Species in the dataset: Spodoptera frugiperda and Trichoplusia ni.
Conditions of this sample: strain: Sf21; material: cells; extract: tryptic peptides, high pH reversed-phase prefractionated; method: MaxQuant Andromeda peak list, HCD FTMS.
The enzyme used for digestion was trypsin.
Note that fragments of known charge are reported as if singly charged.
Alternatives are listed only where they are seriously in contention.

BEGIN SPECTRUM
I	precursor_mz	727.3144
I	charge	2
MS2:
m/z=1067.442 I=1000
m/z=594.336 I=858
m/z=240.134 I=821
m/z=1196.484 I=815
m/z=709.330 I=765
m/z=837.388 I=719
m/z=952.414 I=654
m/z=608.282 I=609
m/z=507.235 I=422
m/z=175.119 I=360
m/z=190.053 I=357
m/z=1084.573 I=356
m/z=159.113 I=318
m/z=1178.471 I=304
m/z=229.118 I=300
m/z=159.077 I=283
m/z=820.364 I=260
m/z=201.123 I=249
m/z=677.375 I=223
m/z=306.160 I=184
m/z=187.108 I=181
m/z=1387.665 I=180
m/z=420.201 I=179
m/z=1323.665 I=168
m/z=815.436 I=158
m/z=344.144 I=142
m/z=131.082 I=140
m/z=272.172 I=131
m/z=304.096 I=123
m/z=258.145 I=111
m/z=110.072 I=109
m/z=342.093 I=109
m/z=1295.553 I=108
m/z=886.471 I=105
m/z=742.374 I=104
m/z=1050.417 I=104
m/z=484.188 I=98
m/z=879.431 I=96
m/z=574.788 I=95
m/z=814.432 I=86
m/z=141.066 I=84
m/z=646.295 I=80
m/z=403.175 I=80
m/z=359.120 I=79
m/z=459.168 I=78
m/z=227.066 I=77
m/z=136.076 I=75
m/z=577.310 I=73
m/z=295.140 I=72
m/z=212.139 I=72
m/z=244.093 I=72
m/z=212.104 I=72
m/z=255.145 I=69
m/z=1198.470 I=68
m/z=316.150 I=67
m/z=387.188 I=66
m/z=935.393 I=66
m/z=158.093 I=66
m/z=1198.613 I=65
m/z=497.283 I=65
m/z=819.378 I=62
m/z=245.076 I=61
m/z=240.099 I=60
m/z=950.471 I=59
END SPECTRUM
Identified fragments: 175.119 = y1 +R, 306.160 = y2 +M, 420.201 = y3 +N, 507.235 = y4 +S, 608.282 = y5 +T, 709.330 = y6 +T, 837.388 = y7 +Q, 952.414 = y8 +D, 1067.442 = y9 +D, 1196.484 = y10 +E, 1295.553 = y11 +V, 159.077 = b2 +AS, 258.145 = b3 +V, 387.188 = b4 +E, 158.093 = y1-NH3, 403.175 = y3-NH3, 819.378 = y7-H2O, 820.364 = y7-NH3, 935.393 = y8-NH3, 1050.417 = y9-NH3, 1178.471 = y10-H2O, 141.066 = b2-H2O, 240.134 = b3-H2O, 131.082 = a2, 159.113 = int SV-CO, 187.108 = int SV, 201.123 = int VE-CO, 227.066 = int ED-H2O, 229.118 = int VE, 244.093 = int DQ, 245.076 = int ED, 316.150 = int SVE, 344.144 = int VED, 359.120 = int DDQ
Top candidate: ASVEDDQTTSNMR
Confidence: 99%
Alternative assignments: none found
Modified residues: none
Molecular formula: C55H92N18O26S
Bonds covered: 11 of 12
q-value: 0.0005
Measured neutral mass: 1452.614 Da